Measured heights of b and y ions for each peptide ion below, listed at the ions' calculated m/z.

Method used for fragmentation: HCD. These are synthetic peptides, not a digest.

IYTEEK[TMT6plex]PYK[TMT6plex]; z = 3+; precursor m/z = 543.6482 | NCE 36
277.15 (0.13) [b2],
318.70 (0.10) [y3(2+)],
376.28 (0.49) [y1],
378.20 (0.03) [b3],
497.33 (0.29) [y4(2+)],
539.34 (0.16) [y2],
561.85 (0.23) [y5(2+)],
626.37 (0.28) [y6(2+)],
636.39 (0.92) [y3],
676.89 (1.00) [y7(2+)],
758.43 (0.31) [y8(2+)]

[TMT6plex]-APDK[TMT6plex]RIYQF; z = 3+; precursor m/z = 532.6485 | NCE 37
166.09 (0.07) [y1],
294.14 (0.03) [y2],
301.21 (0.25) [b1],
398.26 (0.01) [b2],
435.78 (0.10) [b4(2+)],
457.21 (0.01) [y3],
513.29 (0.73) [b3],
513.83 (0.01) [b5(2+)],
542.33 (1.00) [y6(2+)],
648.37 (0.29) [y8(2+)],
651.90 (0.04) [b7(2+)],
726.39 (0.02) [y5]

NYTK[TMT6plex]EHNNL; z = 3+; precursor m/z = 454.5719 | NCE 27
132.10 (0.12) [y1],
246.14 (0.03) [y2],
278.11 (0.12) [b2],
492.28 (0.11) [y6(2+)],
497.25 (0.05) [y4],
501.76 (0.09) [b6(2+)],
542.80 (1.00) [y7(2+)],
558.79 (0.14) [b7(2+)],
615.81 (0.33) [b8(2+)],
624.33 (0.21) [y8(2+)],
626.29 (0.06) [y5]

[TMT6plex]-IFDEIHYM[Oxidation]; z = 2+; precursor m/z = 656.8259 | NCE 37
166.05 (0.11) [y1],
329.12 (0.13) [y2],
343.25 (0.08) [b1],
466.18 (0.08) [y3],
490.32 (0.04) [b2],
492.77 (0.16) [b6(2+)],
574.30 (0.02) [b7(2+)],
579.26 (0.02) [y4],
605.35 (0.35) [b3],
734.39 (1.00) [b4],
847.48 (0.87) [b5],
984.54 (0.05) [b6]

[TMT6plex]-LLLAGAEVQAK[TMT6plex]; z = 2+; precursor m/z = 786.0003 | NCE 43
343.25 (1.00) [b1],
376.28 (0.34) [y1],
447.31 (0.30) [y2],
456.34 (0.81) [b2],
569.42 (0.43) [b3],
575.37 (0.20) [y3],
640.46 (0.21) [b4],
674.44 (0.14) [y4],
697.48 (0.17) [b5],
768.52 (0.12) [b6],
803.48 (0.06) [y5],
874.52 (0.03) [y6],
897.56 (0.20) [b7],
931.54 (0.11) [y7],
996.63 (0.06) [b8],
1002.58 (0.08) [y8],
1115.66 (0.05) [y9],
1124.69 (0.04) [b9],
1228.75 (0.04) [y10]

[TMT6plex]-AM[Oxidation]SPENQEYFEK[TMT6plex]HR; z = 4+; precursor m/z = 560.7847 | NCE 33
175.12 (0.18) [y1],
301.21 (0.21) [b1],
312.18 (0.04) [y2],
315.85 (0.01) [y5(3+)],
335.22 (0.12) [y3(2+)],
370.21 (0.03) [y6(3+)],
399.74 (0.10) [y4(2+)],
448.24 (0.39) [b2],
473.28 (0.31) [y5(2+)],
493.92 (0.01) [y9(3+)],
535.27 (1.00) [b3],
554.81 (0.80) [y6(2+)],
569.29 (0.09) [y11(3+)],
619.33 (0.60) [y7(2+)],
683.36 (0.27) [y8(2+)],
740.38 (0.43) [y9(2+)],
761.37 (0.19) [b5],
804.90 (0.09) [y10(2+)],
853.43 (0.04) [y11(2+)],
875.41 (0.04) [b6]

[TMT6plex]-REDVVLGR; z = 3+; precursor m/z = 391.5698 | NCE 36
175.12 (0.90) [y1],
193.64 (0.13) [b1(2+)],
232.14 (0.16) [y2],
258.16 (0.10) [b2(2+)],
315.67 (1.00) [b3(2+)],
345.22 (0.46) [y3],
365.21 (0.12) [b4(2+)],
394.22 (0.41) [y7(2+)],
414.74 (0.10) [b5(2+)],
444.29 (0.31) [y4],
543.36 (0.34) [y5],
630.34 (0.13) [b3],
658.39 (0.09) [y6],
729.41 (0.07) [b4],
787.43 (0.07) [y7],
828.48 (0.04) [b5]

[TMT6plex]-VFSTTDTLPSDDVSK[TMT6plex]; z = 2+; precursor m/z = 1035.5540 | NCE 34
329.24 (0.50) [b1],
376.28 (0.21) [y1],
463.31 (0.24) [y2],
476.31 (0.28) [b2],
562.38 (0.44) [y3],
563.34 (0.16) [b3],
664.39 (0.17) [b4],
677.40 (0.28) [y4],
765.43 (0.10) [b5],
792.43 (0.04) [y5],
879.46 (0.07) [y6],
880.46 (0.56) [b6],
976.51 (1.00) [y7],
981.51 (0.33) [b7],
1089.60 (0.13) [y8],
1094.59 (0.42) [b8],
1190.65 (0.26) [y9],
1191.65 (0.14) [b9],
1305.67 (0.07) [y10],
1393.70 (0.08) [b11],
1406.72 (0.13) [y11],
1507.77 (0.07) [y12],
1508.73 (0.11) [b12],
1594.80 (0.09) [y13],
1741.87 (0.05) [y14]

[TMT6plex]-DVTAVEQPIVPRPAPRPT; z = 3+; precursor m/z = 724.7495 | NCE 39
217.12 (0.21) [y2],
345.20 (0.59) [b1],
444.27 (0.20) [b2],
446.26 (0.07) [y8(2+)],
470.27 (0.07) [y4],
545.31 (0.33) [b3],
600.86 (0.11) [y11(2+)],
616.35 (1.00) [b4],
638.36 (0.26) [y6],
664.89 (0.13) [y12(2+)],
729.41 (0.03) [y13(2+)],
778.95 (0.03) [y14(2+)],
814.47 (0.08) [y15(2+)],
816.47 (0.04) [b13(2+)],
844.46 (0.46) [b6],
864.99 (0.07) [y16(2+)],
891.52 (0.07) [y8],
900.51 (0.03) [b15(2+)],
914.53 (0.09) [y17(2+)],
972.52 (0.34) [b7],
1200.72 (0.06) [y11]